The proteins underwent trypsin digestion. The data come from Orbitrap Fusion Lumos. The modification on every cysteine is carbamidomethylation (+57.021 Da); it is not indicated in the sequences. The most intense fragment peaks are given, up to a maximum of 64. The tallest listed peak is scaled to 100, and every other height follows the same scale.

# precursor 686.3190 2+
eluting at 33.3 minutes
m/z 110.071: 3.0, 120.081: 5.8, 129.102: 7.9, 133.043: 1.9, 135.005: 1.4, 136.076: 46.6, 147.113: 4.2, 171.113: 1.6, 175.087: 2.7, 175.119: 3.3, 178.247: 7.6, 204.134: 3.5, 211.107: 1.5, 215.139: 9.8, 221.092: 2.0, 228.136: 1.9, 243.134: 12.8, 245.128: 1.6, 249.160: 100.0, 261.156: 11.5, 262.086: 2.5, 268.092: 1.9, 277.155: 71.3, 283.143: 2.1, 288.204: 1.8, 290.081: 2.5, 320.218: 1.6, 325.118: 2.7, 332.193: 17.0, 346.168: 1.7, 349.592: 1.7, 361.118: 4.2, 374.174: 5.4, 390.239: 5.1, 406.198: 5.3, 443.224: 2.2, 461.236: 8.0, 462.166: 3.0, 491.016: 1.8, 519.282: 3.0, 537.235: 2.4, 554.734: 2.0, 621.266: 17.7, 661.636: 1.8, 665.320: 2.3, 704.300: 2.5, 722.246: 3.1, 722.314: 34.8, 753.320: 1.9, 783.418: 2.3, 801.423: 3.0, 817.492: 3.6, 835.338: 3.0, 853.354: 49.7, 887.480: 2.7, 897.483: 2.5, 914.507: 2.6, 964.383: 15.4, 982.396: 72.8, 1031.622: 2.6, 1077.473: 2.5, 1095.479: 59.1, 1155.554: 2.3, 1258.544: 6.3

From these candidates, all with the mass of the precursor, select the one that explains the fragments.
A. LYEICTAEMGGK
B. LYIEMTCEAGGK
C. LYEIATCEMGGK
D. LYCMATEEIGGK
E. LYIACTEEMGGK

B
Matched b and y ion counts: 9 for A, 14 for B, 9 for C, 6 for D and 8 for E.

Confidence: 99%
Ion assignments:
mz,ion
249.16,a2
982.40,y9
277.16,b2
1095.48,y10
853.35,y8
136.08,imm. Y
722.31,y7
621.27,y6
332.19,y4
964.38,y9-H2O
243.13,internal-IE
261.16,y3
215.14,internal-IE-CO
461.24,y5
129.10,y1-H2O
1258.54,y11
374.17,internal-IEM
406.20,internal-YIE
390.24,b3
361.12,internal-CEA
147.11,y1
204.13,y2
519.28,b4
835.34,y8-H2O
462.17,internal-TCEA
704.30,y7-H2O
1077.47,y10-H2O
262.09,internal-TC
290.08,internal-CE
537.24,internal-YIEM
443.22,y5-H2O
133.04,imm. C(cam)